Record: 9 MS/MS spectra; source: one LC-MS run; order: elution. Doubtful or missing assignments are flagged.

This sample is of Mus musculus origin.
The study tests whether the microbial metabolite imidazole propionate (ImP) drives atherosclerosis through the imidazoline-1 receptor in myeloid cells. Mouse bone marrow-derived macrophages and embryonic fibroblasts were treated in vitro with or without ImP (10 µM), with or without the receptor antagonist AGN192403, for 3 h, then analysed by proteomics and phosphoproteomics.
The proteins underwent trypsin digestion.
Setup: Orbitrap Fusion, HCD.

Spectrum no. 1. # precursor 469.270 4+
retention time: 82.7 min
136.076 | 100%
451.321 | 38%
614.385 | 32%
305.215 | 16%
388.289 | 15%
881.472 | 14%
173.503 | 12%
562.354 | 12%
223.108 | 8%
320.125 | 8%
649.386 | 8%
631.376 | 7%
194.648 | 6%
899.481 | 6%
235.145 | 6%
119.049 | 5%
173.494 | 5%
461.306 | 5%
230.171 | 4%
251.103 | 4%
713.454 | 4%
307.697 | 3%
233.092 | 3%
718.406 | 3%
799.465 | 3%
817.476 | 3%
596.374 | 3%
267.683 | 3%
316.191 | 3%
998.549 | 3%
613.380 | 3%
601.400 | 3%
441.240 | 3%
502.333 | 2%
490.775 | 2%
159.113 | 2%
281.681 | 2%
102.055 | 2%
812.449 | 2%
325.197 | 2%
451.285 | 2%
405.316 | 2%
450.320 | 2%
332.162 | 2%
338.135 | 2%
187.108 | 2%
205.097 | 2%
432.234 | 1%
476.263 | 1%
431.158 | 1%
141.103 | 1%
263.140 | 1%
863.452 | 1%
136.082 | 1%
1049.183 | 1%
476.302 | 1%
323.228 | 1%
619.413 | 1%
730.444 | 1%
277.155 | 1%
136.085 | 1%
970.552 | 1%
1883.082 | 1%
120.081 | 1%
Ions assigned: 451.321 y1 +K(tmtpro); 614.385 y2 +Y; 307.697 y2++; 713.454 y3 +V; 562.354 b2 +K(tmtpro)E; 281.681 b2++; 649.386 b3 +S; 325.197 b3++; 812.449 b4 +Y; 899.481 b5 +S; 998.549 b6 +V; 596.374 y2-H2O; 631.376 b3-H2O; 316.191 b3-H2O++; 881.472 b5-H2O; 441.240 b5-H2O++; 490.775 b6-H2O++; 405.316 a1; 970.552 a6; 159.113 internal SV-CO; 187.108 internal SV; 223.108 internal SY-CO; 233.092 internal SY-H2O; 235.145 internal VY-CO; 251.103 internal SY; 263.140 internal VY; 320.125 internal SYS-H2O; 338.135 internal SYS; 102.055 E immonium; 136.076 Y immonium; 305.215 cleaved tag
Best candidate: K(tmtpro)ESYSVYVYK(tmtpro) (probable); or (tmtpro)-KESYSVYVYK(tmtpro) (unlikely)
Theoretical neutral mass: 1873.0482 Da

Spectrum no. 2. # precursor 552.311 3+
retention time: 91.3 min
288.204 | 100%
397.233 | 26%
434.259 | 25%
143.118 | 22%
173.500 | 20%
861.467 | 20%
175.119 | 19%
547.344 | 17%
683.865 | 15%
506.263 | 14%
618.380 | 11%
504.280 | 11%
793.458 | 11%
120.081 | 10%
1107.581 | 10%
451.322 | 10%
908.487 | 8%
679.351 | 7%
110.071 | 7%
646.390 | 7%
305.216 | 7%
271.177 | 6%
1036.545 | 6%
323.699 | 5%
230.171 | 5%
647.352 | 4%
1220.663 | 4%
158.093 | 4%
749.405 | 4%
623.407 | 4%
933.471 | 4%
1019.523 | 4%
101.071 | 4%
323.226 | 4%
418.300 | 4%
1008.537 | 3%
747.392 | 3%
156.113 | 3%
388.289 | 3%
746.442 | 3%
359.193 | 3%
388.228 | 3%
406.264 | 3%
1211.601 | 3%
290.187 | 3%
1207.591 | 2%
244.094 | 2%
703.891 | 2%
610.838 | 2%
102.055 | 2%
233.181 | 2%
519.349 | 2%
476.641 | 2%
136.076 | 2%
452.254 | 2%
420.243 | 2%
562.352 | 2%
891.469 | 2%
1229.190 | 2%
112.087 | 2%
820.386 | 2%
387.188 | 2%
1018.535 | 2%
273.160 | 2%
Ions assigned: 175.119 y1 +R; 288.204 y2 +L; 908.487 y6; 1036.545 y7 +Q; 1220.663 y9 +AL; 610.838 y9++; 434.259 b1 +(tmtpro)-E; 618.380 b3 +AL; 746.442 b4 +Q; 158.093 y1-NH3; 271.177 y2-NH3; 1019.523 y7-NH3; 406.264 a1; 101.071 Q immonium; 102.055 E immonium; 112.087 R-NH3 immonium; 120.081 F immonium; 136.076 Y immonium; 305.216 cleaved tag
Best candidate: (tmtpro)-EALQYFYFLR picked at isotope +1 (likely)

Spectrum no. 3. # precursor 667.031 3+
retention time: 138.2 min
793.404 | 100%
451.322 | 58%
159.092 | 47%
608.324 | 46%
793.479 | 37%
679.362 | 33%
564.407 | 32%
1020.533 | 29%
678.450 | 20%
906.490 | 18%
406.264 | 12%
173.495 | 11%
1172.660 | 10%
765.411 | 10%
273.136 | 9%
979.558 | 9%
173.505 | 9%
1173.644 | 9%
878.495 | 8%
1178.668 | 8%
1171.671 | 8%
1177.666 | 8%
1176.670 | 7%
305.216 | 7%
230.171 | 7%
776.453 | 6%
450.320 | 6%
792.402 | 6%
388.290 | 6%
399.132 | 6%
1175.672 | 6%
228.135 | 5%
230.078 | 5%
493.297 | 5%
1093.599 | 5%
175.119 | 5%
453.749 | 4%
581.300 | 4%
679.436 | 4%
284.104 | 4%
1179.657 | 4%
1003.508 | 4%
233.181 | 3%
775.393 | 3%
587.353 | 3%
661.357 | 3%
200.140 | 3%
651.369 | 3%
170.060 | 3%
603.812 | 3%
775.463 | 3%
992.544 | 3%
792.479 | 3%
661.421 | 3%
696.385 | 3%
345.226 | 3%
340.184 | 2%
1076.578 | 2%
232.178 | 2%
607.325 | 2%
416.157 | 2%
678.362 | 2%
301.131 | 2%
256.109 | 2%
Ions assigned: 451.322 y1 +K(tmtpro); 564.407 y2 +L; 678.450 y3 +N; 793.479 y4 +N(deam); 979.558 y5 +W; 1093.599 y6 +N; 696.385 y9++ +ANI; 406.264 b1 +(tmtpro)-T; 493.297 b2 +S; 608.324 b3 +D; 679.362 b4 +A; 793.404 b5 +N; 906.490 b6 +I; 1020.533 b7 +N; 661.421 y3-NH3; 775.463 y4-H2O; 776.453 y4-NH3; 1076.578 y6-NH3; 775.393 b5-H2O; 1003.508 b7-NH3; 651.369 a4; 765.411 a5; 878.495 a6; 992.544 a7; 661.357 precursor-NH3+++; 200.140 internal NI-CO; 228.135 internal NI; 230.078 internal N(deam)N; 273.136 internal NW-CO; 301.131 internal NW; 416.157 internal NWN(deam); 159.092 W immonium; 305.216 cleaved tag
Best candidate: (tmtpro)-TSDANINWN(deam)NLK(tmtpro) (probable)
Theoretical neutral mass: 1998.0668 Da
Protein: Serotransferrin (TF, Q29443)
Species: Bos taurus

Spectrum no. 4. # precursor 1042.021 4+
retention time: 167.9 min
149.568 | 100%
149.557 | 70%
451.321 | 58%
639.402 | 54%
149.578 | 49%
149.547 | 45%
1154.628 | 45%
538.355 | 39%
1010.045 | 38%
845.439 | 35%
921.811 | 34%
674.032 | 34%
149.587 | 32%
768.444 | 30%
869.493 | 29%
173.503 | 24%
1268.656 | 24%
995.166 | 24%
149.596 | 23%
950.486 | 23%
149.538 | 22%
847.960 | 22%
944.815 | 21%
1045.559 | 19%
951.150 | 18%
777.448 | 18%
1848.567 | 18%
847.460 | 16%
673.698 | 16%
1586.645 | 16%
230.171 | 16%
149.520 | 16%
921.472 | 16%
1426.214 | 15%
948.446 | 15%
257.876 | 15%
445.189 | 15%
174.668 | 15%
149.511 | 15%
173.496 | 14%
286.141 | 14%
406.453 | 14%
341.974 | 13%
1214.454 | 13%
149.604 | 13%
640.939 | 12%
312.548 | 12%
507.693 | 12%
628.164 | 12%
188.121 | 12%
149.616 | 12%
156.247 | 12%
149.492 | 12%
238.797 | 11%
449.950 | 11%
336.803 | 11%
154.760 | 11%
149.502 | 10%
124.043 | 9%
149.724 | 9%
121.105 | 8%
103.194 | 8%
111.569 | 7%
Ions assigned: 451.321 y1 +K(tmtpro); 538.355 y2 +S; 639.402 y3 +T; 768.444 y4 +E; 869.493 y5 +T; 1154.628 y8 +PST; 847.460 b9++; 1010.045 b12++ +PID; 673.698 b12+++; 1045.559 b13++ +A; 845.439 b17+++; 921.472 b19+++ +LD; 950.486 b20+++ +S; 286.141 internal PST; 674.032 b12+++ 13C; 847.960 b9++ 13C; 921.811 b19+++ 13C
Best candidate: (tmtpro)-TEK(tmtpro)PDQDRDPIDALSEDLDSC(cam)PSTTETSK(tmtpro) picked at isotope +2 (probable)
Theoretical neutral mass: 4162.0681 Da
Protein: Calpastatin (Cast, P51125)
Species: Mus musculus

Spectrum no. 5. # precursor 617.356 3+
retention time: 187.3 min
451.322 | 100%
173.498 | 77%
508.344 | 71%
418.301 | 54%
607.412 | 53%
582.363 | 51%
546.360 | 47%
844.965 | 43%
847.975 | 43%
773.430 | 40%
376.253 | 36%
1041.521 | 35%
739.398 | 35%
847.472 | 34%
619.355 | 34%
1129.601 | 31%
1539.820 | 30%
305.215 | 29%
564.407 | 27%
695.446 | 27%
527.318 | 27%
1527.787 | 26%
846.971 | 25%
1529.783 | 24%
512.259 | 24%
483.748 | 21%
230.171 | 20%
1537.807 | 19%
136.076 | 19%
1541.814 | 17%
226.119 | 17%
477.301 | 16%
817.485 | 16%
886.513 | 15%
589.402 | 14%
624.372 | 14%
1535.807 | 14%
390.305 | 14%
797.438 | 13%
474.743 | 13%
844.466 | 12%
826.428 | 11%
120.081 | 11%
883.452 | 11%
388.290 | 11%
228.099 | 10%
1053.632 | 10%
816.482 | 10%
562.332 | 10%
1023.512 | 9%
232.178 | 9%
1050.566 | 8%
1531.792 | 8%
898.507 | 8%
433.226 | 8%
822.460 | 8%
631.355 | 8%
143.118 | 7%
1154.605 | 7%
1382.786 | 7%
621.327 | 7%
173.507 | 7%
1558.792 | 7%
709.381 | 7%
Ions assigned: 451.322 y1 +K(tmtpro); 582.363 y2 +M; 695.446 y3 +L; 376.253 b1 +(tmtpro)-A; 477.301 b2 +T; 624.372 b3 +F; 739.398 b4 +D; 826.428 b5 +S; 883.452 b6 +G; 1041.521 b8 +TG; 1154.605 b9 +L; 1023.512 b8-H2O; 120.081 F immonium; 305.215 cleaved tag
Best candidate: (tmtpro)-ATFDSGTGLLMK(tmtpro) picked at isotope +1 (probable)
Theoretical neutral mass: 1848.0312 Da
Protein: Lysosomal alpha-mannosidase (Man2b1, O09159)
Species: Mus musculus

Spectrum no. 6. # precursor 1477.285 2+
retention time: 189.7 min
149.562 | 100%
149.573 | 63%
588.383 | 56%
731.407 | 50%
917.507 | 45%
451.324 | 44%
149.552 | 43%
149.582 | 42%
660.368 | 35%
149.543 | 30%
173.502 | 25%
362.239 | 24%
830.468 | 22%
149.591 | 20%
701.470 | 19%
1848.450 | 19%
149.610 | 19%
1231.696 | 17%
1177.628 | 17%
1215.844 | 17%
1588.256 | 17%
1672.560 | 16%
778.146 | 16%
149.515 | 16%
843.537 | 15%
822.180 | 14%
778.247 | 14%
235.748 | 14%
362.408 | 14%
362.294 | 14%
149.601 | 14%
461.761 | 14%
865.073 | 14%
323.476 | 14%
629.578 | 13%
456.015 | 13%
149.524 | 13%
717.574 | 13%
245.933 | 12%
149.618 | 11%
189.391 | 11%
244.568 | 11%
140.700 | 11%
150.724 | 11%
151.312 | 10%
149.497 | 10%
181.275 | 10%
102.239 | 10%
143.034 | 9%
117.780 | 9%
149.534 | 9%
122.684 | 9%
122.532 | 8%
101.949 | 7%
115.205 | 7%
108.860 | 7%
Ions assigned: 451.324 y1 +K(tmtpro); 588.383 y2 +H; 701.470 y3 +L; 843.537 y5 +AA; 1231.696 y9; 362.239 b1 +(tmtpro)-G; 660.368 b5; 731.407 b6 +A; 830.468 b7 +V; 917.507 b8 +S; 1177.628 b10 +PY
Best candidate: (tmtpro)-GGPGSAVSPYPSFNVSSDVAALHK(tmtpro) picked at isotope +1 (likely); or (tmtpro)-GGPGSAVSPYPSFN(deam)VSSDVAALHK(tmtpro) (unlikely)
Protein: Annexin A1 (Anxa1, P10107)
Species: Mus musculus

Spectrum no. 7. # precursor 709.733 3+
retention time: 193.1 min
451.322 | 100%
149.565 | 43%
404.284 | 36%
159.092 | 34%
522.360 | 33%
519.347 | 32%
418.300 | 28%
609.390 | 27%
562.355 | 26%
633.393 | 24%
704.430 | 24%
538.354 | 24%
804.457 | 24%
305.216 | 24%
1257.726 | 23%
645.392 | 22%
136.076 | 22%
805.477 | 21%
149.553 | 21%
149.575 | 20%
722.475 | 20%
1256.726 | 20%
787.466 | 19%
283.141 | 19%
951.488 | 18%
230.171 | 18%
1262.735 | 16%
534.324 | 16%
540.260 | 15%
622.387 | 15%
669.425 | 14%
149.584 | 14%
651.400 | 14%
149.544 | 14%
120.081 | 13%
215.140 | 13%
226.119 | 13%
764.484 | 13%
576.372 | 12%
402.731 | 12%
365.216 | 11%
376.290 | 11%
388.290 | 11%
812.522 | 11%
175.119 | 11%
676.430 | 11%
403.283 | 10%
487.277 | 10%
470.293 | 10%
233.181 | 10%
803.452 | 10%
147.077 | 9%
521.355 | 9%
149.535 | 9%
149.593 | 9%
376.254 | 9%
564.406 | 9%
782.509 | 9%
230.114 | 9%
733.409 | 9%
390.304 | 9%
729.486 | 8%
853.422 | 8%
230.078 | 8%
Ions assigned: 451.322 y1 +K(tmtpro); 522.360 y2 +A; 651.400 y3 +E; 764.484 y4 +L; 534.324 b2 +(tmtpro)-TQ; 633.393 b3 +V; 704.430 b4 +A; 805.477 b5 +T; 787.466 b5-H2O; 676.430 a4; 159.092 W immonium; 305.216 cleaved tag
Best candidate: (tmtpro)-TQVATWANDALEAK(tmtpro) picked at isotope +1 (confident)
Theoretical neutral mass: 2125.1665 Da
Protein: Probable RNA-binding protein 19 (Rbm19, Q8R3C6)
Species: Mus musculus

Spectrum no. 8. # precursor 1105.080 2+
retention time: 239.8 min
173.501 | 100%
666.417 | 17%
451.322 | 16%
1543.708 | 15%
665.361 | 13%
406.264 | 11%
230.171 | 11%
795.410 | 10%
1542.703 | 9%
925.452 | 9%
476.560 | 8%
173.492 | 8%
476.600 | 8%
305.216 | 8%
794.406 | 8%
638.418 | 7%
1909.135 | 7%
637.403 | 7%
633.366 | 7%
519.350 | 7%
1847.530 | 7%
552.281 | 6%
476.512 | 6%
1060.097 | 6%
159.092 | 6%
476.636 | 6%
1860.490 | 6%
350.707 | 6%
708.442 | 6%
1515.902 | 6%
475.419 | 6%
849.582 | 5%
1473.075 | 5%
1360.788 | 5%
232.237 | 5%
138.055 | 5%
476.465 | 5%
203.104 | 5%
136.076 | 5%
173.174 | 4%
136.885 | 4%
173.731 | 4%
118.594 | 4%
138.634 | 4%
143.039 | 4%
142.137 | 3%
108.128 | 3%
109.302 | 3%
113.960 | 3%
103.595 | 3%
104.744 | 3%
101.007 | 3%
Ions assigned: 451.322 y1 +K(tmtpro); 637.403 y2 +W; 708.442 y3 +A; 552.281 b2 +(tmtpro)-C(cam)S; 665.361 b3 +I; 794.406 b4 +E; 925.452 b5 +M; 136.076 Y immonium; 159.092 W immonium; 305.216 cleaved tag; 795.410 b4 13C
Best candidate: (tmtpro)-C(cam)SIEMPNISYAWK(tmtpro) picked at isotope +2 (confident)
Theoretical neutral mass: 2206.1412 Da
Protein: Nucleolar RNA helicase 2 (Ddx21, Q9JIK5)
Species: Mus musculus

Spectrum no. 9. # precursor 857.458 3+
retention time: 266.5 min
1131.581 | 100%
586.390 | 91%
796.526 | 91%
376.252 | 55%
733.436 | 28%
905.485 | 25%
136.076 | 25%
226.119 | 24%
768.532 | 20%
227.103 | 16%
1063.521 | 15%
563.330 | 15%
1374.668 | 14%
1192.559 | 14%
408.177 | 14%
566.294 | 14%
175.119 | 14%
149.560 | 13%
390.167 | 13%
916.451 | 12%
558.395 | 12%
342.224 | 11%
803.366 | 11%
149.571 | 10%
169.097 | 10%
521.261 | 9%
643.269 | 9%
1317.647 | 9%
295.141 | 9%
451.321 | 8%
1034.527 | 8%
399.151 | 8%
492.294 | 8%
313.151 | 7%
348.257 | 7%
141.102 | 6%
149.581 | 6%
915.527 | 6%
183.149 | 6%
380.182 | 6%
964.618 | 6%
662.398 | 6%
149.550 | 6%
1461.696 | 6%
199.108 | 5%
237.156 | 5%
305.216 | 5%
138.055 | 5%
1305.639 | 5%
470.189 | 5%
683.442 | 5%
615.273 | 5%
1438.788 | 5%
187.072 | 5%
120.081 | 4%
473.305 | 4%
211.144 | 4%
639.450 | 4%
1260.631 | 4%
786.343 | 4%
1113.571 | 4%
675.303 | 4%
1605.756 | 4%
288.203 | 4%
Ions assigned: 175.119 y1 +R; 288.203 y2 +L; 492.294 y4 +GF; 563.330 y5 +A; 662.398 y6 +V; 733.436 y7 +A; 905.485 y9 +GD; 1034.527 y10 +E; 1131.581 y11 +P; 566.294 y11++; 1260.631 y12 +E; 1317.647 y13 +G; 1374.668 y14 +G; 1461.696 y15 +S; 1605.756 y17 +GS; 376.252 b1 +(tmtpro)-A; 473.305 b2 +P; 586.390 b3 +L; 683.442 b4 +P; 796.526 b5 +L; 964.618 b7 +PA; 1438.788 b13; 1113.571 y11-H2O; 348.257 a1; 558.395 a3; 768.532 a5; 141.102 internal PA-CO; 169.097 internal PA; 183.149 internal PL-CO; 187.072 internal GE; 199.108 internal EP-CO; 211.144 internal PL; 226.119 internal PAG; 227.103 internal EP; 313.151 internal PAGS; 399.151 internal PEGD; 470.189 internal PEGDA; 120.081 F immonium; 305.216 cleaved tag
Best candidate: (tmtpro)-APLPLPAGSSGGEPEGDAVAGFLR picked at isotope +1 (confident)
Theoretical neutral mass: 2568.3509 Da
Protein: N-lysine methyltransferase SETD6 (Setd6, Q9CWY3)
Species: Mus musculus